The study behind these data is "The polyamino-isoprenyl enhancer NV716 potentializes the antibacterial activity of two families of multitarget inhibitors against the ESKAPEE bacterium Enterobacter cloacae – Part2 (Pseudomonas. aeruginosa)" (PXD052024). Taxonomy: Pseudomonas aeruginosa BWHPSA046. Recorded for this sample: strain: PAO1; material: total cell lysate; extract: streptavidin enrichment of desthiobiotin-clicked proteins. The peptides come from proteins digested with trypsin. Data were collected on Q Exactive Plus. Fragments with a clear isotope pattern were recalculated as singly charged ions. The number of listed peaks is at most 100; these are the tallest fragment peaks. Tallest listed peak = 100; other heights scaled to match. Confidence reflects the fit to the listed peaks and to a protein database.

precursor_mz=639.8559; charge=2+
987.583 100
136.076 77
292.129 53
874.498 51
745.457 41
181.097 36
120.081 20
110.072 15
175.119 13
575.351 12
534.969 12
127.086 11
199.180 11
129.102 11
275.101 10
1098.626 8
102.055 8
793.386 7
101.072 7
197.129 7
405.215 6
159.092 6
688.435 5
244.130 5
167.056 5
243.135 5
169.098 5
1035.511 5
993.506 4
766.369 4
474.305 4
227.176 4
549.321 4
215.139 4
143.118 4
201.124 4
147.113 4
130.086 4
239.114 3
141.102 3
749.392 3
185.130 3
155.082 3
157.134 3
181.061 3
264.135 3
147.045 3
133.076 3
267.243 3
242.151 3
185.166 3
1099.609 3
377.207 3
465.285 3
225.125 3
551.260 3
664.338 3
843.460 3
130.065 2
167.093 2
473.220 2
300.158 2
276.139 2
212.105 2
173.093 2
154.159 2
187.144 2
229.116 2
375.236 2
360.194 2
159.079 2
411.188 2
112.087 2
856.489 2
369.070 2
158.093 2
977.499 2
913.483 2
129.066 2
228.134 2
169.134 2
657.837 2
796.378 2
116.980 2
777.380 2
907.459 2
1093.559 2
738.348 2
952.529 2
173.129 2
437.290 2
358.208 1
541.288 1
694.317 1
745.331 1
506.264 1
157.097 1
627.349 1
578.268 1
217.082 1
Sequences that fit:
  YQLEGLTVSLR | 99%
Modified residues: none
Elemental formula: C57H95N15O18
Theoretical neutral mass: 1277.6980 Da
Precursor error: -0.6 ppm
Matched intensity: 61%
From protein: Type VI secretion system sheath protein TssC1 (tssC1, Q9I748)
Location: 477-487
Protein's organism: Pseudomonas aeruginosa
Stretches of unproven order: Y1-Q2, S9-L10
Marked peaks: 987.583 (y9); 136.076 (imm. Y); 292.129 (b2); 874.498 (y8); 745.457 (y7); 175.119 (y1); 575.351 (y5); 275.101 (b2-NH3); 1098.626 (y10-NH3); 102.055 (imm. E); 101.072 (imm. Q); 197.129 (int. LT-H2O); 405.215 (b3); 688.435 (y6); 243.135 (int. LE); 474.305 (y4); 549.321 (y10-H2O++); 215.139 (int. LT); 201.124 (int. TV); 264.135 (a2); 242.151 (int. QL); 225.125 (int. LE-H2O); 187.144 (int. LT-CO); 375.236 (y3); 112.087 (imm. R-NH3); 856.489 (y8-H2O); 158.093 (y1-NH3); 173.129 (int. TV-CO); 358.208 (y3-NH3)